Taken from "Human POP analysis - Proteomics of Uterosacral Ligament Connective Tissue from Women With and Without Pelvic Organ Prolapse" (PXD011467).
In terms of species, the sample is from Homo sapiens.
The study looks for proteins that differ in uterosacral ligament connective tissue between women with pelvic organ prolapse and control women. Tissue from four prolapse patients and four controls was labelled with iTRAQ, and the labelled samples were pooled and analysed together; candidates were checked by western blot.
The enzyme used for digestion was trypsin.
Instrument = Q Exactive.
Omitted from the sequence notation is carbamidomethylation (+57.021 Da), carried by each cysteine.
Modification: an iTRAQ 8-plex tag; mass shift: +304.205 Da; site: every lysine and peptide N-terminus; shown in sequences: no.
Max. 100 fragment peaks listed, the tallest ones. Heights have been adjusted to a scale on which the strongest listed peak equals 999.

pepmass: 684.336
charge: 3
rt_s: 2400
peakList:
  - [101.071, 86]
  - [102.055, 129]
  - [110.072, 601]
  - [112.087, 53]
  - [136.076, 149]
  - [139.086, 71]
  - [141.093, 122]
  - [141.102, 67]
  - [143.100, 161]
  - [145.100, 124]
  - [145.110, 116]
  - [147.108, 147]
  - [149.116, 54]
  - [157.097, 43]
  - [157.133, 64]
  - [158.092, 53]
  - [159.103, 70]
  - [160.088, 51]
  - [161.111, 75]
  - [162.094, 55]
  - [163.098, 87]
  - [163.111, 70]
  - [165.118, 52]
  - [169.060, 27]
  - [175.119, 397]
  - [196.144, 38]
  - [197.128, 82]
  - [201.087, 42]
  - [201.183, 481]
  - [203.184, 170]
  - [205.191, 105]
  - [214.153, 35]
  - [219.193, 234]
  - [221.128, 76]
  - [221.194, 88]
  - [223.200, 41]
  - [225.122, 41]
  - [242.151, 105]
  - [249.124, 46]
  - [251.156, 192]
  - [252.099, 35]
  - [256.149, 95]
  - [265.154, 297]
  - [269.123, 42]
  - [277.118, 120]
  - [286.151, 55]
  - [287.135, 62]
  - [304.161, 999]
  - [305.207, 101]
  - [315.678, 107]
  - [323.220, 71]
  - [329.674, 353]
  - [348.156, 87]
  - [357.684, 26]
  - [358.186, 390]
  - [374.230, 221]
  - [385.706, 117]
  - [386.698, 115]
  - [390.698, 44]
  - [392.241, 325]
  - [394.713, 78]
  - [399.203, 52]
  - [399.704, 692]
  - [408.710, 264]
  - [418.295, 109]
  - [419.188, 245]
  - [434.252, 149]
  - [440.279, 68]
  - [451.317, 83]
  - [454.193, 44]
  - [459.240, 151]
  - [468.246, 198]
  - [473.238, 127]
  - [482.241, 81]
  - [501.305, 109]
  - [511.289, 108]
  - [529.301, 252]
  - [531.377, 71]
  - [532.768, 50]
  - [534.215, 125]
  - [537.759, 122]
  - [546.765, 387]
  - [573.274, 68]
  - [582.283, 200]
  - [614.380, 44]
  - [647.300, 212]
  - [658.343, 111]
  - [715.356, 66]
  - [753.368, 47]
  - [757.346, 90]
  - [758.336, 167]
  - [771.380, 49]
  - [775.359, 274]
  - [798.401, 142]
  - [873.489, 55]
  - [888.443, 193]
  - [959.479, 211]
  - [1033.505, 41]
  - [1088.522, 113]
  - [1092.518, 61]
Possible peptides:
  SHEGTFEAIQLDDER, probability 99%
Modifications: only the fixed ones
Monoisotopic mass: 2049.9910 Da
Share of listed intensity explained: 63%
Bond coverage: 14 of 14
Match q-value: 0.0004
Organism: Homo sapiens
Specificity: one end was not made by the enzyme
Order not shown by the fragments: none
Annotation:
ion	m/z
imm. Q	101.07
imm. E	102.06
imm. H	110.07
imm. R-NH3	112.09
y1-NH3	158.09
y1	175.12
int EA	201.09
int IQ-CO	214.15
int TF-CO	221.13
int IQ	242.15
int TF	249.12
b2-H2O 2+	256.15
b2 2+	265.15
int FE	277.12
y2-H2O	286.15
y2-NH3	287.14
y2	304.16
b3 2+	329.67
int FEA	348.16
b4 2+	358.19
b1	392.24
b5-H2O 2+	399.70
b5 2+	408.71
y3	419.19
b6-H2O 2+	473.24
b6 2+	482.24
a2	501.31
b2-H2O	511.29
b2	529.30
y4	534.22
b7-H2O 2+	537.76
b7 2+	546.77
b8-H2O 2+	573.27
b8 2+	582.28
y5	647.30
b3	658.34
b4	715.36
y6-H2O	757.35
y6-NH3	758.34
y6	775.36
b5-H2O	798.40
y7	888.44
y8	959.48
y9	1088.52
b7	1092.52